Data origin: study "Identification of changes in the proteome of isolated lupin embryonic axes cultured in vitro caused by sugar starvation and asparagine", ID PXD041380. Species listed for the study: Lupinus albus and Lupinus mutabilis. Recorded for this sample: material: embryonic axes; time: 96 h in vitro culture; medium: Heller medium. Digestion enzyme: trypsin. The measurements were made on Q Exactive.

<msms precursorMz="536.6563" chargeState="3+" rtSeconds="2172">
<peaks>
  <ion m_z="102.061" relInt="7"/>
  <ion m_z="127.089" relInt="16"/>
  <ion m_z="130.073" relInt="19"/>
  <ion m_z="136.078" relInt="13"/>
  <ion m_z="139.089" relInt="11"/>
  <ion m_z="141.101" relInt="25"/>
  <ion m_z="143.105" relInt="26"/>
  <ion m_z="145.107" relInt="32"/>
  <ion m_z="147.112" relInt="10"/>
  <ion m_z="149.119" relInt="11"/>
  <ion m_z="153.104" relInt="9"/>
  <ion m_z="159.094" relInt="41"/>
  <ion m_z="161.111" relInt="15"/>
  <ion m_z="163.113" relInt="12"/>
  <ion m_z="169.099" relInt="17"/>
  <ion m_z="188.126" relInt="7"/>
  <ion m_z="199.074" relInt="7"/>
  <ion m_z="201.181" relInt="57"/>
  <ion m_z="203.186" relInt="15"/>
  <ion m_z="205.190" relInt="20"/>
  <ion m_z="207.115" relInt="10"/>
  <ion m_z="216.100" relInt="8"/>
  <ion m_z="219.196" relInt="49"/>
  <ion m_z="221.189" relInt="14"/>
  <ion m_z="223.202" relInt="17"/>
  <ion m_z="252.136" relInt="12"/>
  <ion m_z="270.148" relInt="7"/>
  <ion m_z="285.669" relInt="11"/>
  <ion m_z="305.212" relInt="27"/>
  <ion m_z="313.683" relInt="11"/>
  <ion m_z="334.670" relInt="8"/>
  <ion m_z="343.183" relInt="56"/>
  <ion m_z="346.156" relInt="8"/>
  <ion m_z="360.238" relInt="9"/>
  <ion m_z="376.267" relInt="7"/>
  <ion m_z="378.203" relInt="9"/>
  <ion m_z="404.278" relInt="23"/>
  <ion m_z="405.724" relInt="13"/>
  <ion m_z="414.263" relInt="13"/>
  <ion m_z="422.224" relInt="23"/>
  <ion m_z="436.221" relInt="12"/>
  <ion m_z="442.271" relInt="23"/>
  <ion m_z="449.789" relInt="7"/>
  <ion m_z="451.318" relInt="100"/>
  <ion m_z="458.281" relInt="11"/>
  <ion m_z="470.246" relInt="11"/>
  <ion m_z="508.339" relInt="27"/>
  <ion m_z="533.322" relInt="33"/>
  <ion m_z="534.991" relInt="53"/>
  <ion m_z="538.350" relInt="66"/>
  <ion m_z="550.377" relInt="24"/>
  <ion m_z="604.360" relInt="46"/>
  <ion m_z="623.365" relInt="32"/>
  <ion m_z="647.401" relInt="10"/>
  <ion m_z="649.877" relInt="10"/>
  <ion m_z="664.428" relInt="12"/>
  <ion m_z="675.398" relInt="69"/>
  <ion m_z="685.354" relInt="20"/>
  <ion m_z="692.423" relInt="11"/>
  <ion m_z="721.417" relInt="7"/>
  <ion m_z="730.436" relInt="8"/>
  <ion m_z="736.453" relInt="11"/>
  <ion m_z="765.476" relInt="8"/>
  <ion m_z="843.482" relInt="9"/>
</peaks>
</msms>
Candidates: {"(+304.21)-VEAAPATNVK(+304.21)": 0.99}
Mods: an iTRAQ 8-plex tag on the N-terminus and an iTRAQ 8-plex tag on K10
Elemental formula: C57[13C]14H122N18[15N]2O21
Monoisotopic mass: 1606.9504 Da
Precursor error: -2.1 ppm
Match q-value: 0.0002
Source protein: Protein TIC 40, chloroplastic (LLUT_LOCUS35839, A0AAV1YMD3)
Location: 208-217
Matched peaks:
- intact tag, 305.212
- b1, 404.278
- y1, 451.318
- y6-H2O^2, 458.281
- b2, 533.322
- b3, 604.360
- y3-NH3, 647.401
- y3, 664.428
- b4, 675.398
- y4, 765.476
- b6, 843.482